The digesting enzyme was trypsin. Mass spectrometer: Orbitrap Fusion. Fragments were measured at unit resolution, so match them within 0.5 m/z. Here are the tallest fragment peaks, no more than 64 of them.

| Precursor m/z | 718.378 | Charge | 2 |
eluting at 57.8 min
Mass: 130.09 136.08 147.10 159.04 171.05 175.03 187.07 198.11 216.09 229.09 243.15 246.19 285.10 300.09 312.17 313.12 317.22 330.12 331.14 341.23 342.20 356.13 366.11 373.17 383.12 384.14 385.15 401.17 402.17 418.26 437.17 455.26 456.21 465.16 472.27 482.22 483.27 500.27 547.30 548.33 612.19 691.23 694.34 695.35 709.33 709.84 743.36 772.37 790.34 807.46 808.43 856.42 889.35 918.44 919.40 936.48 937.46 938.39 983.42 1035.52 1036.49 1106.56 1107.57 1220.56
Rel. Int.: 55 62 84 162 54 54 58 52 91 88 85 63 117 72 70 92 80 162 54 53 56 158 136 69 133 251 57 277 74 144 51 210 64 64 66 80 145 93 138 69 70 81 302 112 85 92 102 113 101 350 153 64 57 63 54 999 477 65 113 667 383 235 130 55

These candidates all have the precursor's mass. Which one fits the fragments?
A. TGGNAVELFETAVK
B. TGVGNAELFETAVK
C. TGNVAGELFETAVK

A, sequence TGGNAVELFETAVK. b and y ions that find a matching peak: 17 for A, 11 for B and 11 for C.

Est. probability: 0.99
Fragment ions:
- 130.09: y1-NH3
- 147.10: y1
- 159.04: b2
- 198.11: b3-H2O
- 216.09: b3
- 229.09: y2-NH3
- 246.19: y2
- 300.09: y3-NH3
- 312.17: b4-H2O
- 313.12: b4-NH3
- 317.22: y3
- 330.12: b4
- 373.17: a5
- 383.12: b5-H2O
- 384.14: b5-NH3
- 385.15: b5-NH3+i
- 401.17: b5
- 402.17: b5+i
- 418.26: y4
- 472.27: a6
- 482.22: b6-H2O
- 483.27: b6-NH3
- 500.27: b6
- 547.30: y5
- 612.19: b7-NH3
- 694.34: y6
- 695.35: y6+i
- 709.33: precursor-H2O(2+)
- 790.34: y7-NH3
- 807.46: y7
- 808.43: y7+i
- 889.35: b9
- 918.44: y8-H2O
- 936.48: y8
- 937.46: y8+i
- 1035.52: y9
- 1036.49: y9+i
- 1106.56: y10
- 1107.57: y10+i
- 1220.56: y11